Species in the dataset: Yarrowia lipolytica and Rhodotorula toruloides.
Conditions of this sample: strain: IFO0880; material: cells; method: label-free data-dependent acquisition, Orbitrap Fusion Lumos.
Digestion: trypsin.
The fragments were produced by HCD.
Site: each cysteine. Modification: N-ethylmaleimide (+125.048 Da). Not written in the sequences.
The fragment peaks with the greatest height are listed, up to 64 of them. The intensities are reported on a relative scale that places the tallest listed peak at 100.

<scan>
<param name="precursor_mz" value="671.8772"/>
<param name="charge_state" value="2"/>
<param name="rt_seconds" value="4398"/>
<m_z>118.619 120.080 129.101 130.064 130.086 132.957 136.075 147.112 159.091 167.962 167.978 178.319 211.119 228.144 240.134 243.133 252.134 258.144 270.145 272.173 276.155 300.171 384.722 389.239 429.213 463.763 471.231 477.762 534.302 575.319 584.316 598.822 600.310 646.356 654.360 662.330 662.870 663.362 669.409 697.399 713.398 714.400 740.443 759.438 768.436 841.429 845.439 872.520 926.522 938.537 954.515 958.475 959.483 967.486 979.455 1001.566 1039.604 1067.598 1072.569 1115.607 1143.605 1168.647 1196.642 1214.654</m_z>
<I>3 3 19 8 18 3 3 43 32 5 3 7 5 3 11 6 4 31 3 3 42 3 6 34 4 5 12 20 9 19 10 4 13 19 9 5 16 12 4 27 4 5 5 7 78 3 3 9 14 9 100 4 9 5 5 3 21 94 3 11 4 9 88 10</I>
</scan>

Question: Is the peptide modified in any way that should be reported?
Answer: The answer is no.

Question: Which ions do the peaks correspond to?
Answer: 129.10 y1-H2O; 130.09 y1-NH3; 147.11 y1; 159.09 imm W; 211.12 b2-NH3; 228.14 b2; 243.13 int. EL; 258.14 y2-H2O; 272.17 int. WL-CO; 276.16 y2; 300.17 int. WL; 384.72 b7++; 389.24 y3; 429.21 int. WLE; 471.23 b4; 477.76 b8++; 534.30 b9++; 575.32 y4; 584.32 b5; 598.82 b10++; 646.36 y5; 662.87 precursor-H2O++; 663.36 precursor-NH3++; 697.40 b6; 740.44 a7; 759.44 y6; 768.44 b7; 872.52 y7; 926.52 a8; 954.52 b8; 1001.57 y8; 1039.60 a9; 1067.60 b9; 1115.61 y9; 1168.65 a10; 1196.64 b10

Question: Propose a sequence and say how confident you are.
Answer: ARNELLAWLEK, 99%

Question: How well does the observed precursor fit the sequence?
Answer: The theoretical value, m/z 671.8775, yields a relative error of -0.5 ppm.

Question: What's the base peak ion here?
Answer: m/z 954.515 is b8: the first 8 residues (ARNELLAW), charge 1+.

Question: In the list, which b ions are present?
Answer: b2, b4, b5, b6, b7, b8, b9 and b10.

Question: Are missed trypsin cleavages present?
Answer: 1 missed: after R2.